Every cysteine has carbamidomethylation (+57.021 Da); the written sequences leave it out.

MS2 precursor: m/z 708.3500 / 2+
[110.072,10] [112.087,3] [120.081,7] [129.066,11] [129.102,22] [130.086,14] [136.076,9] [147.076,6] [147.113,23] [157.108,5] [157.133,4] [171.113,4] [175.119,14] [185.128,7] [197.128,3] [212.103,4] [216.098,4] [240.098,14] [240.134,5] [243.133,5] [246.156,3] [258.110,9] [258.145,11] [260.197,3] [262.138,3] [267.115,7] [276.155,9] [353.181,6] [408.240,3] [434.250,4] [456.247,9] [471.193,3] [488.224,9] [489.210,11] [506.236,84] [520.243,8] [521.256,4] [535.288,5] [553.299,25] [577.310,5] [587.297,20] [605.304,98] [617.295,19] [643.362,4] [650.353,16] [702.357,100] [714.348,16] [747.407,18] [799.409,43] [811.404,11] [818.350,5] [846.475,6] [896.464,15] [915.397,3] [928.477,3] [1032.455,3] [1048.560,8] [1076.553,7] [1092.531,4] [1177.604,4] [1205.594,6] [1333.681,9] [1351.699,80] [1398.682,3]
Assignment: RSFDVPPPPM(+15.99)EK (99%)
Explained intensity: 69% | Cleavages seen: 7 of 11 | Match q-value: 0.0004 | Measured neutral mass: 1414.685 Da
Assignments:
112.087  imm R-NH3
120.081  imm F
129.102  y1-H2O
130.086  y1-NH3
147.113  y1
197.128  int VP
258.145  y2-H2O
276.155  y2
456.247  y4-CH4SO
471.193  int PPM(+15.99)E
488.224  b4-H2O
489.210  b4-NH3
506.236  b4
520.243  y4
553.299  y5-CH4SO
577.310  a5
587.297  b5-H2O
605.304  b5
617.295  y5
650.353  y6-CH4SO
702.357  b6
714.348  y6
747.407  y7-CH4SO
799.409  b7
811.404  y7
846.475  y8-CH4SO
896.464  b8
1076.553  b10-CH4SO
1205.594  b11-CH4SO

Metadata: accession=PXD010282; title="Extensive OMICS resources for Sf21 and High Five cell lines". Organisms in this study: Spodoptera frugiperda and Trichoplusia ni. Experimental condition: strain: Sf21; material: cells; extract: tryptic peptides, high pH reversed-phase prefractionated; method: MaxQuant Andromeda peak list, HCD FTMS. Proteins were subjected to digestion with trypsin. Fragment m/z values are singly charged equivalents where a charge could be assigned, and as recorded otherwise.